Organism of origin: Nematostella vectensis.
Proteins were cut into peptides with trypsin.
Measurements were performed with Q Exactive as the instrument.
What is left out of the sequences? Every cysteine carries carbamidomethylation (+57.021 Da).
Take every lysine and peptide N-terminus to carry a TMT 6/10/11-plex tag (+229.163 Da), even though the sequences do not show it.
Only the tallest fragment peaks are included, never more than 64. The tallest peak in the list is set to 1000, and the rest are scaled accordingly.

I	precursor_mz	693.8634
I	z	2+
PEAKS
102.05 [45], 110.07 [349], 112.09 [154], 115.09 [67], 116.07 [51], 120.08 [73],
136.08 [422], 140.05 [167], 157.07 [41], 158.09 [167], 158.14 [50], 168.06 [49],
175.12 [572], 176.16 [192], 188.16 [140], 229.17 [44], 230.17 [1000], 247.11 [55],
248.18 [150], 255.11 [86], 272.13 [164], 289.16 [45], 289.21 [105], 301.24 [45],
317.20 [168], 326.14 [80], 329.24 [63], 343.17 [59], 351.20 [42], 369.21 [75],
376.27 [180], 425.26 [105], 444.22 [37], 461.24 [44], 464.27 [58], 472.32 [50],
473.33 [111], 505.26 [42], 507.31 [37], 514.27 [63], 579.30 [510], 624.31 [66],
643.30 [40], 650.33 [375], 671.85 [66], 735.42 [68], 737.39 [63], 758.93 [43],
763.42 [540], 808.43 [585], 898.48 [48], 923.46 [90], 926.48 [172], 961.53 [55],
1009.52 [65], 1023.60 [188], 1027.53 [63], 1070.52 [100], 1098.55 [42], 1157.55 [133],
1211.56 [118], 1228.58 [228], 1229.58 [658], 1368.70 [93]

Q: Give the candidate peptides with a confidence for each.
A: SFDALYTANR
Posterior probability: 0.99

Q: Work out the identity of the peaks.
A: immonium R-NH3 at 112.09, immonium F at 120.08, immonium Y at 136.08, y1-NH3 at 158.09, y1 at 175.12, whole tag at 230.17, y2-NH3 at 272.13, y2 at 289.16, a1 at 289.21, b1 at 317.20, y3-NH3 at 343.17, y4-NH3 at 444.22, y4 at 461.24, b2 at 464.27, b3 at 579.30, y5 at 624.31, b4 at 650.33, a5 at 735.42, y6 at 737.39, b5 at 763.42, y7 at 808.43, a6 at 898.48, y8 at 923.46, b6 at 926.48, b7-H2O at 1009.52, b7 at 1027.53, y9 at 1070.52, b8 at 1098.55

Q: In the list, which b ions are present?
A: b1, b2, b3, b4, b5, b6, b7 and b8.

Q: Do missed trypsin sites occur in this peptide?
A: No, none.